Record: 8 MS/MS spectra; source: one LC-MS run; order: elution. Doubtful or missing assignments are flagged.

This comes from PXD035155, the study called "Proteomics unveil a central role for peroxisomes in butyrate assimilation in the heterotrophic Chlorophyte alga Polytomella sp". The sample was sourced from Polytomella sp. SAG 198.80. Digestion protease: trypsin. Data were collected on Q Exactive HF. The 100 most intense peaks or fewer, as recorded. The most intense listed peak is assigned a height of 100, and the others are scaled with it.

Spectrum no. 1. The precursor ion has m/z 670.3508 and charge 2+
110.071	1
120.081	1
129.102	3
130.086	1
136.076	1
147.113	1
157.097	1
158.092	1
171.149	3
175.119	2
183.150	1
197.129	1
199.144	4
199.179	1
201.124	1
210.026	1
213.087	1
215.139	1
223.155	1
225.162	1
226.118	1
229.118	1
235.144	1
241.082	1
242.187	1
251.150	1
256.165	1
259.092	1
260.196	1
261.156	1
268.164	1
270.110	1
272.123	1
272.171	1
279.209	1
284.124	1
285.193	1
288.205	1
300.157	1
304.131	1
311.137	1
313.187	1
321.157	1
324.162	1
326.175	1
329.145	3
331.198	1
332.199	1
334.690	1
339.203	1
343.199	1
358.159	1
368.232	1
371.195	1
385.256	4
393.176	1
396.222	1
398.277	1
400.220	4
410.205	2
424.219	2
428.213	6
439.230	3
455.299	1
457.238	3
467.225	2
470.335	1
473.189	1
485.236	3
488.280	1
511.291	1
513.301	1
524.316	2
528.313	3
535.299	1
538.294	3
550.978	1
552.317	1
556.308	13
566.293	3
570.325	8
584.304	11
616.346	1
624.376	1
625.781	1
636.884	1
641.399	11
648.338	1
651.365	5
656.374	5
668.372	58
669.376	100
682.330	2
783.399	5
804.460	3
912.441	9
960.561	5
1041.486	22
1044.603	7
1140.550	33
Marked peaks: 175.119 is y1, 288.205 is y2, 385.256 is y3, 668.372 is y6, 334.690 is y6^2+, 783.399 is y7, 912.441 is y8, 1041.486 is y9, 1140.550 is y10, 199.144 is b2, 158.092 is y1-NH3, 368.232 is y3-NH3, 326.175 is y6-NH3^2+, 171.149 is a2, 201.124 is int. VE-CO, 213.087 is int. DP, 229.118 is int. VE, 241.082 is int. EE-H2O, 259.092 is int. EE, 270.110 is int. DPG, 284.124 is int. PGE, 358.159 is int. VEE, 473.189 is int. VEED, 669.376 is y6 isotope
Top hit: VVVEEDPGEPLR selected as M+1 (prob. 0.99)

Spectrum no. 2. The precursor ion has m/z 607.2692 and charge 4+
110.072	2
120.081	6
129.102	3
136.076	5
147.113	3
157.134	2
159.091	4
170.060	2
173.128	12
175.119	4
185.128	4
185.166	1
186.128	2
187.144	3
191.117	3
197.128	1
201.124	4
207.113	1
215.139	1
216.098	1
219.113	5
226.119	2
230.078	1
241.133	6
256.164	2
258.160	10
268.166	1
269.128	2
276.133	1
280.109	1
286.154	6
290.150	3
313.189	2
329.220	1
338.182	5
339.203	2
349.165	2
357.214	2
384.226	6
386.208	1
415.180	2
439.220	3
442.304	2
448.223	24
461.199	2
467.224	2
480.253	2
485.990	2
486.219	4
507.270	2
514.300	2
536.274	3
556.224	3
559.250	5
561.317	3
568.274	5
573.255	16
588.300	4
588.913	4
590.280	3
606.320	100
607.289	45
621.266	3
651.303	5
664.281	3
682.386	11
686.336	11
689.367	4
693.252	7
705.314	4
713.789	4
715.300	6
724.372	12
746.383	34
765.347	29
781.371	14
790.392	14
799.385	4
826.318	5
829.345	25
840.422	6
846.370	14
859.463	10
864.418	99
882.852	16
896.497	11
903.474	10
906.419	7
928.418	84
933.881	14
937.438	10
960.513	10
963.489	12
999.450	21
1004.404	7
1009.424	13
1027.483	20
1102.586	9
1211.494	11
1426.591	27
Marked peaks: 175.119 is y1, 349.165 is y2, 486.219 is y3, 573.255 is y4, 686.336 is y5, 846.370 is y6, 1009.424 is y7, 1211.494 is y9, 1426.591 is y12, 713.789 is y12^2+, 882.852 is y16^2+, 588.913 is y16^3+, 1004.404 is y19^2+, 201.124 is b2, 556.224 is y4-NH3, 829.345 is y6-NH3, 415.180 is y6-NH3^2+, 173.128 is a2, 216.098 is int. TGG, 290.150 is int. FAA, 338.182 is int. LSH, 110.072 is Imm-H, 120.081 is Imm-F, 136.076 is Imm-Y
Top hit: SIFAAATGGSHGSASDYC[Carbamidomethyl]LSHC[Propionamide]R (prob. 0.90)

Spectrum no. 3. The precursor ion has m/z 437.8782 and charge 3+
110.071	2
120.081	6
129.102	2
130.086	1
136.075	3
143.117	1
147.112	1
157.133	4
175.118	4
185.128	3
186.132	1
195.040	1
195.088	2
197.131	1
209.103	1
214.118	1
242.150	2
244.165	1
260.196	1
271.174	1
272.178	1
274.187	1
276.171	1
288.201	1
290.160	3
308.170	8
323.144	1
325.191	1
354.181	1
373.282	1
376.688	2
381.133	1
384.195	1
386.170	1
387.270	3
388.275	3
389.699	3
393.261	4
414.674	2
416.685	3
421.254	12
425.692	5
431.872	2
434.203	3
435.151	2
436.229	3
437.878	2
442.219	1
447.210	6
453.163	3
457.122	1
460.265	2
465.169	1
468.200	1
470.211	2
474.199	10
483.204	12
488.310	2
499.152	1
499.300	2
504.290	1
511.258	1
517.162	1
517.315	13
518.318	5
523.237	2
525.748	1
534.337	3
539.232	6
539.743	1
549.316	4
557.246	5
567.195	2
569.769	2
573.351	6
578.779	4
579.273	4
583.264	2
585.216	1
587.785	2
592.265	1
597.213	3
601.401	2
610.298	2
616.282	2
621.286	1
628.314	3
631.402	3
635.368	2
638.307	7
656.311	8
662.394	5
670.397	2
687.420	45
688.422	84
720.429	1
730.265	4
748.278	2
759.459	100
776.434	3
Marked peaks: 147.112 is y1, 587.785 is y10^2+, 195.088 is b2, 308.170 is b3, 421.254 is b4, 534.337 is b5, 425.692 is b7^2+, 483.204 is b8^2+, 539.743 is b9^2+, 583.264 is b10^2+, 129.102 is y1-H2O, 130.086 is y1-NH3, 597.213 is y5-H2O, 381.133 is y6-NH3^2+, 578.779 is y10-H2O^2+, 579.273 is y10-NH3^2+, 290.160 is b3-H2O, 416.685 is b7-H2O^2+, 474.199 is b8-H2O^2+, 393.261 is a4, 431.872 is precursor-H2O^3+, 437.878 is precursor^3+, 656.311 is precursor^2+, 110.071 is Imm-H, 136.075 is Imm-Y
Top hit: HGLIIYDDLSK with a calcium ion in place of two protons (+37.947 Da) (unlocalised) (prob. 0.90)

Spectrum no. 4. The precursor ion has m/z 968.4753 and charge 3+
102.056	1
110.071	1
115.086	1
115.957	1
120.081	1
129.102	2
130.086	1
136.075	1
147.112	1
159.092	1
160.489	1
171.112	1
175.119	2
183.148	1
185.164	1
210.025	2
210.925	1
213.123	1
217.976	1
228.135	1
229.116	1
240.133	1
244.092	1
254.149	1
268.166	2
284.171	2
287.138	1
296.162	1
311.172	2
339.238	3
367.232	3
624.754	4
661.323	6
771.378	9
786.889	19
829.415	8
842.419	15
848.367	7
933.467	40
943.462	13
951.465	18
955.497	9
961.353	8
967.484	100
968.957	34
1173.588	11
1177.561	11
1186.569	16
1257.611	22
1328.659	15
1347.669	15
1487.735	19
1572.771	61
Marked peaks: 147.112 is y1, 284.171 is y2, 1186.569 is y10, 1257.611 is y11, 771.378 is b7, 842.419 is b8, 955.497 is b9, 1328.659 is b13, 129.102 is y1-H2O, 130.086 is y1-NH3, 102.056 is Imm-E, 110.071 is Imm-H, 120.081 is Imm-F
Top hit: KIEEAAEALSQASSSAAANEEAFAQLHK selected as M+2 (prob. 0.65); KIEEAAEALSQ[Deamidated]ASSSAAANEEAFAQLHK selected as M+1 (prob. 0.20)
A deamidated peptide is hard to tell from a heavier isotope of the unmodified one.

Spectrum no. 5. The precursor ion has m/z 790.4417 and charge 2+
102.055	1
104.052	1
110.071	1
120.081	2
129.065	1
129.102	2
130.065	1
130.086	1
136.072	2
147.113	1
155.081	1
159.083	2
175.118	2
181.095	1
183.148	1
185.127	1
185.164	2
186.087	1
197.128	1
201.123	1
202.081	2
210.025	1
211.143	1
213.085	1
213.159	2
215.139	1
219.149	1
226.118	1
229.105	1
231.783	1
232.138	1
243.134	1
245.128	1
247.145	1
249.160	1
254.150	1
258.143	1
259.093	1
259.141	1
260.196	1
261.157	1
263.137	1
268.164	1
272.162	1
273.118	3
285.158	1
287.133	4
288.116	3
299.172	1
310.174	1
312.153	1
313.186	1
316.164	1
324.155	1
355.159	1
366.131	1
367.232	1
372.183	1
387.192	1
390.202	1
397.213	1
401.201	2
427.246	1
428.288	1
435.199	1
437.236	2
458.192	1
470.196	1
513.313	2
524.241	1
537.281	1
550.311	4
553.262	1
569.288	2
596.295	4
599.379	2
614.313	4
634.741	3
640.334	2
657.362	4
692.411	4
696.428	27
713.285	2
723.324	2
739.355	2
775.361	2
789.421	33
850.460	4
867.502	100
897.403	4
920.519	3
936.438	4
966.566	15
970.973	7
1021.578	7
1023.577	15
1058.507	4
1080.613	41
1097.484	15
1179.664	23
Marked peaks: 175.118 is y1, 232.138 is y2, 657.362 is y7, 867.502 is y9, 966.566 is y10, 1080.613 is y11, 1179.664 is y12, 288.116 is b3, 401.201 is b4, 614.313 is b6, 640.334 is y7-NH3, 850.460 is y9-NH3, 596.295 is b6-H2O, 155.081 is int. GP, 183.148 is int. PI-CO, 185.164 is int. IV-CO, 197.128 is int. VP, 211.143 is int. PI, 213.159 is int. IV, 215.139 is int. TL, 243.134 is int. Q[Deamidated]I, 268.164 is int. PIG, 313.186 is int. VNV, 367.232 is int. VPIG
Top hit: TGQ[Deamidated]IVNVPIGPGTLGR (prob. 0.85)

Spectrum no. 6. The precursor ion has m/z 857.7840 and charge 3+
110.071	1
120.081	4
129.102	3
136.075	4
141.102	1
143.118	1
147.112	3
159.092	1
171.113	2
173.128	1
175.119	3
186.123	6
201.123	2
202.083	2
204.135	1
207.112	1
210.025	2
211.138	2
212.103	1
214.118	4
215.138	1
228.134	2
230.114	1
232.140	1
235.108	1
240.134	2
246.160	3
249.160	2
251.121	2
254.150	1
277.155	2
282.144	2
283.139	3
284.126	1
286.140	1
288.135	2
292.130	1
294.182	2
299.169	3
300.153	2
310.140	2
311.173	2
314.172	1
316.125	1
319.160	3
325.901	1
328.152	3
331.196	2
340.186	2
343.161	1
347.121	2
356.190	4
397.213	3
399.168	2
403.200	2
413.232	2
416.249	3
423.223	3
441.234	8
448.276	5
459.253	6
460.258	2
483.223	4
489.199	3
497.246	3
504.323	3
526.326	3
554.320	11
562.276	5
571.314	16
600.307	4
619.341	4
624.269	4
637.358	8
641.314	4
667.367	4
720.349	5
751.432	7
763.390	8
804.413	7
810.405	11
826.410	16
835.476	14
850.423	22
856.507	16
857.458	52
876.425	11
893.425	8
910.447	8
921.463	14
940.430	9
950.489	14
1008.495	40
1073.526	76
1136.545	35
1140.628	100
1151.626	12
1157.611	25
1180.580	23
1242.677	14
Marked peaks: 147.112 is y1, 448.276 is y4, 763.390 is y6, 850.423 is y7, 921.463 is y8, 1008.495 is y9, 1136.545 is y10, 804.413 is y15^2+, 214.118 is b2, 311.173 is b3, 129.102 is y1-H2O, 720.349 is b7-NH3, 186.123 is a2, 282.144 is int. PTT-H2O, 294.182 is int. PVP, 300.153 is int. PTT, 310.140 is int. PET-H2O, 328.152 is int. PET, 423.223 is int. PVPE, 441.234 is int. PETL, 554.320 is int. PETLI, 159.092 is Imm-W
Top hit: NVPVPETLIPTTTAQSASWETTVK selected as M+1 (prob. 0.90)

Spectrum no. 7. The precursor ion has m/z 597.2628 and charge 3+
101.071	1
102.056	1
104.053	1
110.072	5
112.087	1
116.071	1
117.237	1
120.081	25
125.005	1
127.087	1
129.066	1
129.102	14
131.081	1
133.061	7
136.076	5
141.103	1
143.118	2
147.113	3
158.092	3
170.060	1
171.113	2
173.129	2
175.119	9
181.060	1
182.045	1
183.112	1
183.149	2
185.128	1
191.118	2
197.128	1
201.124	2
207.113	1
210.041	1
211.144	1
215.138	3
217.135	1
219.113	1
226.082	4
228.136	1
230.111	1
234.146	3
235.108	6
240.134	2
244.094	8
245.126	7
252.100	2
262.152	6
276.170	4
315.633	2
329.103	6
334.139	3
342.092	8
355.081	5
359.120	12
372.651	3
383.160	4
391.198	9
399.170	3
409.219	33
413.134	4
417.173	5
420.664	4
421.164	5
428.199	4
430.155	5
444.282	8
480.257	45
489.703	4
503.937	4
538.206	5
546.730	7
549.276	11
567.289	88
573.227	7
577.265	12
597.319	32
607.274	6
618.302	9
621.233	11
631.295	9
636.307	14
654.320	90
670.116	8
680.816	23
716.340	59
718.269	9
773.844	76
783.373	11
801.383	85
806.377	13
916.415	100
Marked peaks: 175.119 is y1, 262.152 is y2, 409.219 is y3, 480.257 is y4, 567.289 is y5, 654.320 is y6, 801.383 is y7, 607.274 is y10^2+, 680.816 is y11^2+, 716.340 is y12^2+, 773.844 is y13^2+, 244.094 is b2, 359.120 is b3, 430.155 is b4, 158.092 is y1-NH3, 245.126 is y2-NH3, 549.276 is y5-H2O, 636.307 is y6-H2O, 783.373 is y7-H2O, 226.082 is b2-H2O, 342.092 is b3-NH3, 413.134 is b4-NH3, 191.118 is int. AF-CO, 207.113 is int. FS-CO, 219.113 is int. AF, 235.108 is int. FS, 276.170 is int. FK, 334.139 is int. DAF, 101.071 is Imm-Q, 112.087 is Imm-R-NH3, 120.081 is Imm-F
Top hit: DQDAFFKDFSSAFSR with a sodium ion in place of a proton (+21.982 Da) (unlocalised) (prob. 0.90)

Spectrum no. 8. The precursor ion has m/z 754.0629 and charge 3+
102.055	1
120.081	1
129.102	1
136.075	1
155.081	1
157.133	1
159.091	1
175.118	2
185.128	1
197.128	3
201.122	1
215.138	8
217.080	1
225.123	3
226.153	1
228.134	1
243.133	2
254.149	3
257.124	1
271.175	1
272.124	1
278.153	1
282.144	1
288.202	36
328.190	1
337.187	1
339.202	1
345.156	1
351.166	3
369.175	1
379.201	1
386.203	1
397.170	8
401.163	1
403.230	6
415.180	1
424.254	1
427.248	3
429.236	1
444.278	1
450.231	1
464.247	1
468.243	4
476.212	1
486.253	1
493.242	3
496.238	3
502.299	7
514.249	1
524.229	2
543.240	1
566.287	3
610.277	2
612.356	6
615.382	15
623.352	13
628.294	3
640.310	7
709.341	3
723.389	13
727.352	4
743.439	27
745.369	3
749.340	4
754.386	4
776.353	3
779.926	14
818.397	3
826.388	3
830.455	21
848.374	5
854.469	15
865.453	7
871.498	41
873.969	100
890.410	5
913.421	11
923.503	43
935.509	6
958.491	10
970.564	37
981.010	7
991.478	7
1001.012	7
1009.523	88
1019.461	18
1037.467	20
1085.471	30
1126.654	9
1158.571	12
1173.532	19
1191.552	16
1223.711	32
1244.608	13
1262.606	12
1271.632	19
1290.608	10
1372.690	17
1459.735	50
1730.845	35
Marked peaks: 175.118 is y1, 288.202 is y2, 403.230 is y3, 502.299 is y4, 615.382 is y5, 743.439 is y6, 871.498 is y7, 970.564 is y8, 1126.654 is y10, 1223.711 is y11, 612.356 is y11^2+, 723.389 is y13^2+, 779.926 is y14^2+, 830.455 is y15^2+, 873.969 is y16^2+, 923.503 is y17^2+, 981.010 is y18^2+, 1009.523 is y19^2+, 243.133 is b2, 415.180 is b4, 514.249 is b5, 1037.467 is b10, 1191.552 is b12, 1290.608 is b13, 271.175 is y2-NH3, 386.203 is y3-NH3, 854.469 is y7-NH3, 427.248 is y7-H2O^2+, 865.453 is y16-NH3^2+, 1001.012 is y19-NH3^2+, 225.123 is b2-H2O, 282.144 is b3-H2O, 397.170 is b4-H2O, 496.238 is b5-H2O, 1019.461 is b10-H2O, 1173.532 is b12-H2O, 102.055 is a1, 215.138 is a2, 486.253 is a5, 155.081 is int. PG, 157.133 is int. LA-CO, 185.128 is int. LA, 228.134 is int. VQ, 254.149 is int. PGV, 257.124 is int. QQ, 272.124 is int. GDV
Top hit: ELGDVSTLAEPGVVQQLVDLR with a sodium ion in place of a proton (+21.982 Da) (unlocalised) (prob. 0.90)